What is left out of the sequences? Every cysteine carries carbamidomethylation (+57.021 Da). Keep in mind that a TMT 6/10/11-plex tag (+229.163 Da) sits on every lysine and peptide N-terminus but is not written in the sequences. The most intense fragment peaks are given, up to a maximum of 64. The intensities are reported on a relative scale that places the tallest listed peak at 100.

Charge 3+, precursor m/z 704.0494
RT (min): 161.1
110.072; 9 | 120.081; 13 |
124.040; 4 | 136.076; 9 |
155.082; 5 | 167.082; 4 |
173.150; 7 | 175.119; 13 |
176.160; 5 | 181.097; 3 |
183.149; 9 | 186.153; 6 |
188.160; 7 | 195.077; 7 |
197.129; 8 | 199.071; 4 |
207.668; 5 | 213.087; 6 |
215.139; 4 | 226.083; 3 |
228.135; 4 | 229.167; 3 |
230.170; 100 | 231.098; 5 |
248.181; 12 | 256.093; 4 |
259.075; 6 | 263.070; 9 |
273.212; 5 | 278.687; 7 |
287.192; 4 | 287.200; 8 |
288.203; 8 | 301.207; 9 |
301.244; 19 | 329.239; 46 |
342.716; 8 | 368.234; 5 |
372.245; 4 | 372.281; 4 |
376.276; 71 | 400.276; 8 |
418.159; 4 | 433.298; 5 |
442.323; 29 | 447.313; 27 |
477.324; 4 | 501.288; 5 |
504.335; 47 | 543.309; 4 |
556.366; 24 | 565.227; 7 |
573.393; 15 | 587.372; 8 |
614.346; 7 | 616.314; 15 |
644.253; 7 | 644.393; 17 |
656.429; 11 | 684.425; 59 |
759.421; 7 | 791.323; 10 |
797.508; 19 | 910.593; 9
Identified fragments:
m/z 197.129: int LT-H2O
m/z 213.087: int TE-H2O
m/z 215.139: int LT
m/z 228.135: int IN
m/z 230.170: tag ion
m/z 231.098: int TE
m/z 263.070: int M(+15.99)D
m/z 301.244: a1
m/z 329.239: b1
m/z 376.276: y1
m/z 442.323: b2
m/z 447.313: y2
m/z 504.335: y3
m/z 556.366: b3
m/z 587.372: y4-CH4SO
m/z 644.393: y5-CH4SO
m/z 656.429: a4
m/z 684.425: b4
m/z 759.421: y6-CH4SO
m/z 797.508: b5
m/z 910.593: b6
Sequence: VINQILTEM(+15.99)DGM(+15.99)GAK (very high, 99%)
Modified residues: oxidation on M9 and oxidation on M12
Formula: C84[13C]8H158N20[15N]2O29S2
Cleavages seen: 9 of 14
Order not fixed by the main ion series: T7-M12

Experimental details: Taxon: Emiliania huxleyi. Proteins were digested with trypsin. These are HCD spectra acquired on Q Exactive HF.